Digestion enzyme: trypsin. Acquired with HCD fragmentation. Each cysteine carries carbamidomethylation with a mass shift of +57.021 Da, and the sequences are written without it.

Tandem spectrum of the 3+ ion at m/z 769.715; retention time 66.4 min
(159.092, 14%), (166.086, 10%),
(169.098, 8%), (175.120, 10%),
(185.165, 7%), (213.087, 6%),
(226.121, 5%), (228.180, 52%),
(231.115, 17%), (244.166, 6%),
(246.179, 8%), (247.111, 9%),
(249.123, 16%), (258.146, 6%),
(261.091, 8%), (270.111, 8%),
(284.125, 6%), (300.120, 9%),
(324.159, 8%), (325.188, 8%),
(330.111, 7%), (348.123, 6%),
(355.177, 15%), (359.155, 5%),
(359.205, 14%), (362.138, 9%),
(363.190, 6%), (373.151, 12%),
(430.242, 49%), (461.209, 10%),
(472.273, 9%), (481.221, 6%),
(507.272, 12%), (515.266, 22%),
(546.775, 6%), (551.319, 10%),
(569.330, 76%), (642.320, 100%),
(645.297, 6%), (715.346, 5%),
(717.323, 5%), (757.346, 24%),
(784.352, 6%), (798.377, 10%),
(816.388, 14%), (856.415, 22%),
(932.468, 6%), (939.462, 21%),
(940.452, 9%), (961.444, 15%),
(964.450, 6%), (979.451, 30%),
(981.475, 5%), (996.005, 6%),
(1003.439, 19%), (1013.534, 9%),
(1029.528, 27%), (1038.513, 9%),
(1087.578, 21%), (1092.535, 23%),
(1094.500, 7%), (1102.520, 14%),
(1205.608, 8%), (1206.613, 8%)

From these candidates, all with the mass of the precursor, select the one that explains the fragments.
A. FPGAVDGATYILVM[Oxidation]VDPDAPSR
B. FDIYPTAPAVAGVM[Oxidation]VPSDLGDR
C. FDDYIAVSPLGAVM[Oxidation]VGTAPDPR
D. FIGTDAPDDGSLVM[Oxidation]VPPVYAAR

Choice A (FPGAVDGATYILVM[Oxidation]VDPDAPSR). Ion types: b and y; matched: 12 for A, 1 for B, 1 for C and 1 for D.

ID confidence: secure
Interpreted peaks: 175.120 y1 | 359.205 y3 | 430.242 y4 | 642.320 y6 | 757.346 y7 | 856.415 y8 | 1102.520 y10 | 715.346 b8 | 816.388 b9 | 979.451 b10 | 1092.535 b11 | 1205.608 b12 | 1038.513 y10-CH4SO | 355.177 b4-H2O | 798.377 b9-H2O | 961.444 b10-H2O | 226.121 int PGA | 284.125 int PDA | 325.188 int PGAV | 362.138 int M[Oxidation]VD | 461.209 int VM[Oxidation]VD | 1206.613 b12 isotope